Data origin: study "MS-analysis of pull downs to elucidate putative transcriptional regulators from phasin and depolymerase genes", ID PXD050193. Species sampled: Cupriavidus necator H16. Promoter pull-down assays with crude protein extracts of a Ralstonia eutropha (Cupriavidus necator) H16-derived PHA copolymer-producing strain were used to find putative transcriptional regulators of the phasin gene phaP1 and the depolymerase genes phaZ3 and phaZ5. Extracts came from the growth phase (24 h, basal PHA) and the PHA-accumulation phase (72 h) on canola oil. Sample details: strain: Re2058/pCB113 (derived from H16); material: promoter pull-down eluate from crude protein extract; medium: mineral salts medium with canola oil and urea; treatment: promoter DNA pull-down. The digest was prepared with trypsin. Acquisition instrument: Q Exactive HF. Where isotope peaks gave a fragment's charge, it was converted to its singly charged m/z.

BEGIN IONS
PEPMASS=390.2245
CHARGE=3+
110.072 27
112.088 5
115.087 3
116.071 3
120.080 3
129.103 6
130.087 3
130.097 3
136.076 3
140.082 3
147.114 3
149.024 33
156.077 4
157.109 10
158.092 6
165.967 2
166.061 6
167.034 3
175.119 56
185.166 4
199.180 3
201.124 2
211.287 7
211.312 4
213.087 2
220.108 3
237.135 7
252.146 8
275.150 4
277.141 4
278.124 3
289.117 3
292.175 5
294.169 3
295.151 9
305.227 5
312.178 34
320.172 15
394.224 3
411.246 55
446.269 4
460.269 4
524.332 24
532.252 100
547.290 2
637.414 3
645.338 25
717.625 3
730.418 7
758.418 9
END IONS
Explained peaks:
m/z 110.072: immonium H
m/z 112.088: immonium R-NH3
m/z 136.076: immonium Y
m/z 157.109: y1-H2O
m/z 158.092: y1-NH3
m/z 175.119: y1
m/z 213.087: internal PD
m/z 237.135: internal VH
m/z 292.175: a2
m/z 294.169: y2-H2O
m/z 295.151: y2-NH3
m/z 312.178: y2
m/z 320.172: b2
m/z 394.224: y3-NH3
m/z 411.246: y3
m/z 524.332: y4
m/z 532.252: b4
m/z 637.414: y5
m/z 645.338: b5
m/z 758.418: b6
Assignment: RYPDLLVHR (0.99)
Modifications: none; Formula: C53H85N17O13; Calculated mass: 1167.6513 Da; Precursor error: +0.3 ppm; Share of listed intensity explained: 73%; Backbone bonds with an ion: 6 of 8; Observed mass: 1167.652 Da; Order not fixed by the main ion series: R1-Y2, P3-D4